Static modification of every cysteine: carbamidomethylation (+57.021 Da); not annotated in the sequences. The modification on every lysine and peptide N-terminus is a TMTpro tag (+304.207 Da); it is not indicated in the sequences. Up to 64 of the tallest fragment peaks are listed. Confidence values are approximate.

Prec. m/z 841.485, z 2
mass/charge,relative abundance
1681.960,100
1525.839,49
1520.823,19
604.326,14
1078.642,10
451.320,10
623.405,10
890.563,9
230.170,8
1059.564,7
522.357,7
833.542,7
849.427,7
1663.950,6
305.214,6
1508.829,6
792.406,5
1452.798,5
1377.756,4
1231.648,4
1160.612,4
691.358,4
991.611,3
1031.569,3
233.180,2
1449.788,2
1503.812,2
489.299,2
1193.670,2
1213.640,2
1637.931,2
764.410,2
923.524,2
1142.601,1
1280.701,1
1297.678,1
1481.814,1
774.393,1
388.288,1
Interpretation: PSDSTGPITAK, probability 99%
Elemental formula: C61[13C]14H126N14[15N]4O24 | Calculated monoisotopic mass: 1680.9543 Da | Share of listed intensity explained: 66% | Bonds covered: 9 of 10 | Protein: Titin (TTN, A0A9F5I8Y1) | Organism: Python bivittatus | Residues the ladder does not order: P7-I8
Marked peaks: 451.320 -> y1 | 522.357 -> y2 | 623.405 -> y3 | 833.542 -> y5 | 890.563 -> y6 | 991.611 -> y7 | 1078.642 -> y8 | 1193.670 -> y9 | 1280.701 -> y10 | 489.299 -> b2 | 604.326 -> b3 | 691.358 -> b4 | 792.406 -> b5 | 849.427 -> b6 | 1059.564 -> b8 | 1160.612 -> b9 | 1231.648 -> b10 | 774.393 -> b5-H2O | 1142.601 -> b9-H2O | 1213.640 -> b10-H2O | 764.410 -> a5 | 1031.569 -> a8 | 1681.960 -> precursor | 305.214 -> tag ion

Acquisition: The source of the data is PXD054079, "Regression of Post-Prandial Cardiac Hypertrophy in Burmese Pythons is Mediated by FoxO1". The sample was sourced from Python bivittatus. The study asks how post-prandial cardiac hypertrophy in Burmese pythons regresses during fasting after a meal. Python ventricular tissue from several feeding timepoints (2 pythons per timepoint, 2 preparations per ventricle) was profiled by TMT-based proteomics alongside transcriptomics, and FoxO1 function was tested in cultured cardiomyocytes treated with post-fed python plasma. The sample: material: heart ventricle tissue; mixed: pooled feeding timepoints (TMT multiplex). Proteolytic enzyme: trypsin. The mass spectrometer was Q Exactive HF-X. Where isotope peaks gave a fragment's charge, it was converted to its singly charged m/z.